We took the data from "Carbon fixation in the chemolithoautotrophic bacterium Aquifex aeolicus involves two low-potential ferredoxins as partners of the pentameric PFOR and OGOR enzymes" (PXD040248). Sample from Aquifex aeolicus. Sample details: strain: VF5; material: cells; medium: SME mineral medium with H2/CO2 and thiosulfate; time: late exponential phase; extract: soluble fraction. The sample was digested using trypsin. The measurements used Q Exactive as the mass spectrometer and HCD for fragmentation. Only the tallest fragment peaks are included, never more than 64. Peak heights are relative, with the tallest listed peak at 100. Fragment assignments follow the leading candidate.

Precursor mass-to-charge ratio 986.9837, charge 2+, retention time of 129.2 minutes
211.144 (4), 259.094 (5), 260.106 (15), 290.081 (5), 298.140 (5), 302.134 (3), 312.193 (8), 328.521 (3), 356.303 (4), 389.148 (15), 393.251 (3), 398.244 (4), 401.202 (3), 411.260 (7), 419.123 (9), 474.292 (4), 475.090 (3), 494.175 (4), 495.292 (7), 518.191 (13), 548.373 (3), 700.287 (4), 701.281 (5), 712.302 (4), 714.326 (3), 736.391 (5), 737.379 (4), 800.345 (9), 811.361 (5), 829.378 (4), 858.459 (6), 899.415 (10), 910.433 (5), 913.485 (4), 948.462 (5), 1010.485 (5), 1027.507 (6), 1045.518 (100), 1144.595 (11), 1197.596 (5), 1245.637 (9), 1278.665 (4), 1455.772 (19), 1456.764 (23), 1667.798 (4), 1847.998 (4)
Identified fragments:
y4 474.29
y6 +FD 736.39
y8 +PD 948.46
y9 +P 1045.52
y10 +V 1144.60
y11 +T 1245.64
y13 +PI 1455.77
b2 +VC(cam) 260.11
b3 +E 389.15
b4 +E 518.19
b7 +PIT 829.38
y9-H2O 1027.51
b7-H2O 811.36
b8-H2O 910.43
int. PI 211.14
int. EE 259.09
int. C(cam)E 290.08
int. PIT 312.19
int. PITV 411.26
int. C(cam)EE 419.12
int. PPDFDE 701.28
y13 isotope 1456.76
Ranked matches:
* VC(cam)EEPITVPPDFDEVVK (almost certain)
Modified residues: carbamidomethylation on C2; Elemental formula: C88H137N19O30S; Error: +1.5 ppm; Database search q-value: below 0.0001; From protein: Threonine synthase (thrC2, O66740); Organism: Aquifex aeolicus